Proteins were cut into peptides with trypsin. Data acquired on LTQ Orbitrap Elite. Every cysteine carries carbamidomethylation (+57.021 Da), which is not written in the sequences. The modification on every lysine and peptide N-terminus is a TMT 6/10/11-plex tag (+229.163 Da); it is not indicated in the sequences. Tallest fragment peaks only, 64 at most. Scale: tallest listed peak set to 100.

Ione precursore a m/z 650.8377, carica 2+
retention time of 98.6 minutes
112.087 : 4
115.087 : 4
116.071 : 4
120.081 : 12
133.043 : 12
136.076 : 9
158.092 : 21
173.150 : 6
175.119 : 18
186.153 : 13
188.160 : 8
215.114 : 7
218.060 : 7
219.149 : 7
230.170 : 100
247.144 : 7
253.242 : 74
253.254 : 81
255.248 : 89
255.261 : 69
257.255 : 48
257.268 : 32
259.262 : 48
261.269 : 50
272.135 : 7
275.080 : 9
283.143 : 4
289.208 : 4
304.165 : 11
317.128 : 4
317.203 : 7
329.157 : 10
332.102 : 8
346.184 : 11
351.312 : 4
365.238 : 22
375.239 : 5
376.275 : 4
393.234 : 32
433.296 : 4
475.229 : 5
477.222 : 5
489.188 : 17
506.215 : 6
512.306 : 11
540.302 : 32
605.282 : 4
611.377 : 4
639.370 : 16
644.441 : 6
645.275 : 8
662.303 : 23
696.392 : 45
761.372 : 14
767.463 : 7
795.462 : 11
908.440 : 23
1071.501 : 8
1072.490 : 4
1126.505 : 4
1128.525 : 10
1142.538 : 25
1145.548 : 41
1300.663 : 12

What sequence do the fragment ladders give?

The neutral mass of the precursor (m/z 650.8377, 2+) is 1299.661 Da.

y ions in order from the C-terminus, measured from water plus a proton (19.018):
y1 175.119: +156.101 = R
y ion 346.184: +171.065 = a mass that would fit G + N
y ion 506.215: +160.031 = C(+57.02)
y ion 605.282: +99.067 = V
y ion 662.303: +57.021 = G
y ion 761.372: +99.069 = V
y ion 908.440: +147.068 = F
Last y ion to whole peptide (MH+): 392.23 = Y with the terminal +229.16

b-ion series, N-terminus onward, starting at 1.007 (a proton):
b1 393.234: +392.227 = Y with the terminal +229.16
b2 540.302: +147.068 = F
b3 639.370: +99.068 = V
b4 696.392: +57.022 = G
b5 795.462: +99.070 = V

From these steps alone: YFVGVC[171.065]R.

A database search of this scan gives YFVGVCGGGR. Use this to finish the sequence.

171.065 Da is GGG, whose residues add up to 171.064.
The whole peptide comes to 1299.660 Da, against 1299.661 measured.

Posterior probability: 99%
Fragment annotation: 230.170 (intact tag), 696.392 (b(4)), 540.302 (b(2)), 393.234 (b(1)), 662.303 (y(7)), 908.440 (y(9)), 365.238 (a(1)), 158.092 (y(1)-NH3), 175.119 (y(1)), 489.188 (y(5)-NH3), 639.370 (b(3)), 761.372 (y(8)), 133.043 (imm. C(cam)), 1300.663 (prec), 120.081 (imm. F), 795.462 (b(5)), 304.165 (internal FVG), 346.184 (y(4)), 512.306 (a(2)), 329.157 (y(4)-NH3), 136.076 (imm. Y), 275.080 (internal CGG), 645.275 (y(7)-NH3), 332.102 (internal CGGG), 272.135 (y(3)-NH3), 767.463 (a(5)), 215.114 (y(2)-NH3), 506.215 (y(5)), 317.128 (internal GVC), 112.087 (imm. R-NH3), 611.377 (a(3)), 605.282 (y(6))